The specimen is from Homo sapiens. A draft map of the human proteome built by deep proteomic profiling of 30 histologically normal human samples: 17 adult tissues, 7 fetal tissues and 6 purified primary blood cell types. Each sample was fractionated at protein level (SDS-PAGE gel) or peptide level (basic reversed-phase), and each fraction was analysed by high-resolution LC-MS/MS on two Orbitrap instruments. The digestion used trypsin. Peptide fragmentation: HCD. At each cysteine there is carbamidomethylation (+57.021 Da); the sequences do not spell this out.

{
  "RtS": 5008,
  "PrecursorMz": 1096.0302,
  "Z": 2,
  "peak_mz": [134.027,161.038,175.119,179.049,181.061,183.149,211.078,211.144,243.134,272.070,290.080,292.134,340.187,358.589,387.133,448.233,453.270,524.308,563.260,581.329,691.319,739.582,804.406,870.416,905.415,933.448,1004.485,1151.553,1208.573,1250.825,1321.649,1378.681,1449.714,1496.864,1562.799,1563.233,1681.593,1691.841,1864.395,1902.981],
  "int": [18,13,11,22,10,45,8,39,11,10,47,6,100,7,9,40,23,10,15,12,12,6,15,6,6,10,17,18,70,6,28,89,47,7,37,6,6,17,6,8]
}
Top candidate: CQ(+0.98)PLELAGLGFAELQDLCR (confidence 99%)
Modified residues: deamidation on Q2 | Elemental formula: C94H151N25O31S2 | Error: +0.4 ppm | Intensity explained: 84% | Cleavages seen: 16 of 18 | Protein's organism: Homo sapiens | Neutral mass: 2190.046 Da
Marked peaks:
- y1+, 175.119
- y3+, 448.233
- y4+, 563.260
- y5+, 691.319
- y6+, 804.406
- y7+, 933.448
- y8+, 1004.485
- y9+, 1151.553
- y10+, 1208.573
- y11+, 1321.649
- y12+, 1378.681
- y13+, 1449.714
- y14+, 1562.799
- y15+, 1691.841
- b2+, 290.080
- b3+, 387.133
- b2-H2O+, 272.070
- int(PL-CO), 183.149
- int(PL), 211.144
- int(LE), 243.134
- int(Q(+0.98)PL), 340.187
- int(PLEL), 453.270
- int(PLELA), 524.308
- int(PLELAG), 581.329